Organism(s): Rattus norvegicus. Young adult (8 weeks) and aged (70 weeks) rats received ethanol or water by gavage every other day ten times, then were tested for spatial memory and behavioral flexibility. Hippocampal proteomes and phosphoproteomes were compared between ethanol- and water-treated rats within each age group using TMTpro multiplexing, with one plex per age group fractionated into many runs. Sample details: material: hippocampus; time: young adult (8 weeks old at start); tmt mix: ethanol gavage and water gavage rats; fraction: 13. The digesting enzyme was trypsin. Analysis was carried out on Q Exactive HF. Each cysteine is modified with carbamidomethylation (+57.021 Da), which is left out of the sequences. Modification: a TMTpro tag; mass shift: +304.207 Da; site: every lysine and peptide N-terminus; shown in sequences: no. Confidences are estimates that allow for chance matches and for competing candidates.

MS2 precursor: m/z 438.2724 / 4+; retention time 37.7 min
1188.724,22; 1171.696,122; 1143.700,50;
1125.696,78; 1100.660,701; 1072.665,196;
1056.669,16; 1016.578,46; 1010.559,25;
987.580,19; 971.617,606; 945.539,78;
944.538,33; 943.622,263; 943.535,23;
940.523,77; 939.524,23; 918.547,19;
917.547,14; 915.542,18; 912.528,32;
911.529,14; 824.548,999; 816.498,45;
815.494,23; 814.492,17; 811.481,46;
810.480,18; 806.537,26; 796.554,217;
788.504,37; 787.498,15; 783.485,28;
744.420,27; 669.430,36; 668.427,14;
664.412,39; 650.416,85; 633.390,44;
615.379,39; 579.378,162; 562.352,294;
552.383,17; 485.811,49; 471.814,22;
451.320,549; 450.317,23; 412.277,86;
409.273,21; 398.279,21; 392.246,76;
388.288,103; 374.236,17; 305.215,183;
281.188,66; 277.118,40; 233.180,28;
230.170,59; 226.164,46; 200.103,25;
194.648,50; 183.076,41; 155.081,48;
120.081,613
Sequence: SKFEAQK
How sure: 99%
PTMs: only the fixed ones
Precursor mass error: -0.1 ppm
Intensity explained: 77%
Cleavages seen: 6 of 6
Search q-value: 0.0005
Matched peaks: 451.320: y1; 226.164: y1^2; 579.378: y2; 650.416: y3; 392.246: b1; 824.548: b2; 971.617: b3; 1100.660: b4; 1171.696: b5; 562.352: y2-NH3; 633.390: y3-NH3; 806.537: b2-H2O; 796.554: a2; 943.622: a3; 1072.665: a4; 1143.700: a5; 200.103: AQ internal; 277.118: FE internal; 120.081: Imm-F; 305.215: whole tag